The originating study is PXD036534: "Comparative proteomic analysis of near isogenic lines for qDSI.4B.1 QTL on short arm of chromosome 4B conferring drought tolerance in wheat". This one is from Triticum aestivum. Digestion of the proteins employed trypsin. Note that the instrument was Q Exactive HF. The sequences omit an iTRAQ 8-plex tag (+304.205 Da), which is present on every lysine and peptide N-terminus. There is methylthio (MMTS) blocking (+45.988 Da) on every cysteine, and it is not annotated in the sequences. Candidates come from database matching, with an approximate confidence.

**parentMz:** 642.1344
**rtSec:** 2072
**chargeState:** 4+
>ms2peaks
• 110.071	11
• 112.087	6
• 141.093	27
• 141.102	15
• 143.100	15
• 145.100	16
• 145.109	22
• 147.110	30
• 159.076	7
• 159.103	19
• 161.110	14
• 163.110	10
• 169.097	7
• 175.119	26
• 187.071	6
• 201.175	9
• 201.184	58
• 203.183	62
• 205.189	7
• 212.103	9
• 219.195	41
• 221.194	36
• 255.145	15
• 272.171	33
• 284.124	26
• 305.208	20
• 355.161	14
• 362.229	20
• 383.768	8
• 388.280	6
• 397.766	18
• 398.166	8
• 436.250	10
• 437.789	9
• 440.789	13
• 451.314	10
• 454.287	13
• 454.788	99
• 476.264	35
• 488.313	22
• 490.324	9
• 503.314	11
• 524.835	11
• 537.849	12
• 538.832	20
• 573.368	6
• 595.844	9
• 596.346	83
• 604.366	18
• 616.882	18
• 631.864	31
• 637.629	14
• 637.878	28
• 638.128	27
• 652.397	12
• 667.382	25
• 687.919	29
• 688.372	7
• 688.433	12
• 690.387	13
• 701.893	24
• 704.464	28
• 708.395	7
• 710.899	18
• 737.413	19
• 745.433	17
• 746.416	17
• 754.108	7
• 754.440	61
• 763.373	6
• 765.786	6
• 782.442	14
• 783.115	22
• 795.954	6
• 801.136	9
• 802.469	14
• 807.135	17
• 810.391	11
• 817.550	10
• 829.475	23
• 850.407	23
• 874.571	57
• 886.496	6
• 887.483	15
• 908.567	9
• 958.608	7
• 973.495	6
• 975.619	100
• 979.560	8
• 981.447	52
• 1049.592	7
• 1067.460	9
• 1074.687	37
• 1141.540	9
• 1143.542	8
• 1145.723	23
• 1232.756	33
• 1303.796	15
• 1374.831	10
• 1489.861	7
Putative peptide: GKNPADAASAVTGIKPR (very high)
Modified residues: only the fixed ones
Monoisotopic mass: 2564.5166 Da
Mass error: -3.2 ppm
Matched intensity: 57%
Backbone bonds with an ion: 16 of 16
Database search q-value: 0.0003
Source protein: Twin-arginine translocation signal domain-containing protein (CFC21_078603, A0A9R1HYU4)
Location: 119-135
Fragment assignments: 975.619 is y6 | 454.788 is b3(2+) | 596.346 is b6(2+) | 874.571 is y5 | 1074.687 is y7 | 1232.756 is y9 | 272.171 is y2 | 631.864 is b7(2+) | 687.919 is y11(2+) | 637.878 is parent-17(4+) | 704.464 is y3 | 638.128 is parent-17(4+) iso1 | 175.119 is y1 | 284.124 is int PAD | 667.382 is b8(2+) | 701.893 is b9-18(2+) | 829.475 is y14(2+) | 1145.723 is y8 | 488.313 is y6(2+) | 362.229 is b1 | 538.832 is b5(2+) | 305.208 is cleaved tag | 737.413 is b10-18(2+) | 710.899 is b9(2+) | 616.882 is y9(2+) | 397.766 is b2(2+) | 745.433 is y12(2+) | 746.416 is b10(2+) | 141.102 is int PA-28 | 255.145 is y2-17 | 1303.796 is y10 | 355.161 is int PADA | 637.629 is parent-18(4+) | 537.849 is y7(2+) | 652.397 is y10(2+) | 503.314 is b4(2+) | 1374.831 is y11 | 817.550 is y4 | 437.789 is y5(2+) | 212.103 is int NP | 908.567 is b3 | 398.166 is int NPAD | 169.097 is int PA | 159.076 is int AS | 1489.861 is y12 | 112.087 is immonium R-17 | 573.368 is y8(2+) | 795.954 is b11(2+) | 886.496 is y15(2+) | 187.071 is int AD